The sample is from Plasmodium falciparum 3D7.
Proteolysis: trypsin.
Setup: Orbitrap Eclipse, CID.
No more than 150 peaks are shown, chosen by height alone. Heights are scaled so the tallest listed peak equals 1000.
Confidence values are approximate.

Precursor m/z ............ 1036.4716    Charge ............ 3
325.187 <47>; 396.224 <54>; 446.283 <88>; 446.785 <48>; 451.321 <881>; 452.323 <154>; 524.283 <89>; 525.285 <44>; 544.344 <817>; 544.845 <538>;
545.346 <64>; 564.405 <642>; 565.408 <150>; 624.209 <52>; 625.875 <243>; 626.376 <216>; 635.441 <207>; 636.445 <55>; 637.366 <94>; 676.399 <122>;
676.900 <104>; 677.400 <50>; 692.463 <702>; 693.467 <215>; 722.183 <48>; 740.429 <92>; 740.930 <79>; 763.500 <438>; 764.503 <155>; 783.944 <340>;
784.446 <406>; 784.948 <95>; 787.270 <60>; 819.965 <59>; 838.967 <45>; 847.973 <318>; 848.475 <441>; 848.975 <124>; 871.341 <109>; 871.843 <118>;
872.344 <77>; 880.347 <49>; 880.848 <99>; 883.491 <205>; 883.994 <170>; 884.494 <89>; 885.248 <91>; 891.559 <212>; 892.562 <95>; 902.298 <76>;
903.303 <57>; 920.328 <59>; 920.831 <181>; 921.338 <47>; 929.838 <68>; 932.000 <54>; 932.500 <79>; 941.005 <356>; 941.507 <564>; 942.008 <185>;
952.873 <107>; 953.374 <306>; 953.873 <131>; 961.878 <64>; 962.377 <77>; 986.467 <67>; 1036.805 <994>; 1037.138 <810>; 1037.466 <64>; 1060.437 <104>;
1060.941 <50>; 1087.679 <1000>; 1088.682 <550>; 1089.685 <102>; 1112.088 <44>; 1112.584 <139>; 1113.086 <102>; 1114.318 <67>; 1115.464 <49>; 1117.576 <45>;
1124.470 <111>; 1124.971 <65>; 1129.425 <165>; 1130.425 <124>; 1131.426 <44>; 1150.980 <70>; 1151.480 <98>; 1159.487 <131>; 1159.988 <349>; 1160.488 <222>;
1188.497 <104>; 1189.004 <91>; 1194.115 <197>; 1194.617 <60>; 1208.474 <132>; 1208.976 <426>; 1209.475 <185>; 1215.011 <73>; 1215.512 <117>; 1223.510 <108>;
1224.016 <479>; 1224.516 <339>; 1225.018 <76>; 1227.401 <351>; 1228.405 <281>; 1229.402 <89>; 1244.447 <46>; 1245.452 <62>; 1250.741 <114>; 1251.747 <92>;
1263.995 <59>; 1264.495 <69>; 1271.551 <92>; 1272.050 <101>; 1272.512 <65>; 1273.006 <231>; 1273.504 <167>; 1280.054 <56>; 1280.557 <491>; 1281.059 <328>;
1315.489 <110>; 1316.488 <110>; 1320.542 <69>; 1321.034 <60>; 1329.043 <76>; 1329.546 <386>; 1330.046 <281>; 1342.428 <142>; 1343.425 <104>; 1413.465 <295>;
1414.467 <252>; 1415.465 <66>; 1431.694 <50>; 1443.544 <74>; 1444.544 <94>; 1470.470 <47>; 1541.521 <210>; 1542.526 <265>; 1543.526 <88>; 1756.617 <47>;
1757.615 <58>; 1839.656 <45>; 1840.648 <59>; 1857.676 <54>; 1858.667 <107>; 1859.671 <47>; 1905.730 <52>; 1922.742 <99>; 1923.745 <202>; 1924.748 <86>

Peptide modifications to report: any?
Yes. Mods: acetylation on the N-terminus, phosphorylation on S1 and a TMTpro tag on K25.

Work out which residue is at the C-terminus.
Lysine, written K.

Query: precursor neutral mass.
(m/z − 1.00728) × 3 = 3106.393 Da.

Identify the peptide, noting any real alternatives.
(ac)-S(ph)DHEMYDNIDAGASQTYPVQAGAIK(tmtpro) (secure, 99%)

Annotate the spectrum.
325.187 -> int(PVQ); 396.224 -> int(PVQA); 446.283 -> y6 2+; 446.785 -> y6 2+ M+1; 451.321 -> y1; 452.323 -> y1 M+1; 524.283 -> int(PVQAGA); 525.285 -> int(PVQAGA) M+1; 544.344 -> y8 2+; 544.845 -> y8 2+ M+1; 545.346 -> y8 2+ M+2; 564.405 -> y2; 565.408 -> y2 M+1; 624.209 -> b5-H3PO4; 625.875 -> y9 2+; 626.376 -> y9 2+ M+1; 635.441 -> y3; 636.445 -> y3 M+1; 676.399 -> y10 2+; 676.900 -> y10 2+ M+1; 677.400 -> y10 2+ M+2; 692.463 -> y4; 693.467 -> y4 M+1; 722.183 -> b5; 740.429 -> y11 2+; 740.930 -> y11 2+ M+1; 763.500 -> y5; 764.503 -> y5 M+1; 783.944 -> y12 2+; 784.446 -> y12 2+ M+1; 784.948 -> y12 2+ M+2; 787.270 -> b6-H3PO4; 838.967 -> y14-H2O 2+; 847.973 -> y14 2+; 848.475 -> y14 2+ M+1; 848.975 -> y14 2+ M+2; 880.347 -> b16-H3PO4 2+; 880.848 -> b16-H3PO4 2+ M+1; 883.491 -> y15 2+; 883.994 -> y15 2+ M+1; 884.494 -> y15 2+ M+2; 885.248 -> b6; 891.559 -> y6; 892.562 -> y6 M+1; 902.298 -> b7-H3PO4; 903.303 -> b7-H3PO4 M+1; 920.328 -> b16-H2O 2+; 932.000 -> y16-H2O 2+; 932.500 -> y16-NH3 2+; 941.005 -> y16 2+; 941.507 -> y16 2+ M+1; 942.008 -> y16 2+ M+2; 961.878 -> b17-H3PO4 2+; 962.377 -> b17-H3PO4 2+ M+1; 1087.679 -> y8; 1088.682 -> y8 M+1; 1089.685 -> y8 M+2; 1112.088 -> y19 2+; 1114.318 -> b8; 1129.425 -> b9-H3PO4; 1130.425 -> b9-H3PO4 M+1; 1131.426 -> b9-H3PO4 M+2; 1159.487 -> b21-H3PO4 2+; 1159.988 -> b21-H3PO4 2+ M+1; 1160.488 -> b21-H3PO4 2+ M+2; 1208.474 -> b21 2+; 1223.510 -> b23-H3PO4 2+; 1227.401 -> b9; 1228.405 -> b9 M+1; 1229.402 -> b9 M+2; 1244.447 -> b10-H3PO4; 1245.452 -> b10-H3PO4 M+1; 1250.741 -> y9; 1251.747 -> y9 M+1; 1263.995 -> b23-NH3 2+; 1264.495 -> b23-NH3 2+ M+1; 1272.512 -> b23 2+; 1280.054 -> b24-H3PO4 2+; 1315.489 -> b11-H3PO4; 1316.488 -> b11-H3PO4 M+1; 1320.542 -> b24-NH3 2+; 1321.034 -> b24-NH3 2+ M+1; 1329.043 -> b24 2+; 1342.428 -> b10; 1343.425 -> b10 M+1; 1413.465 -> b11; 1414.467 -> b11 M+1; 1415.465 -> b11 M+2; 1443.544 -> b13-H3PO4; 1444.544 -> b13-H3PO4 M+1; 1541.521 -> b13; 1542.526 -> b13 M+1; 1543.526 -> b13 M+2; 1756.617 -> b15; 1757.615 -> b15 M+1; 1839.656 -> b16-H2O; 1840.648 -> b16-NH3; 1857.676 -> b16; 1858.667 -> b16 M+1; 1859.671 -> b16 M+2; 1922.742 -> b17-H3PO4; 1923.745 -> b17-H3PO4 M+1; 1924.748 -> b17-H3PO4 M+2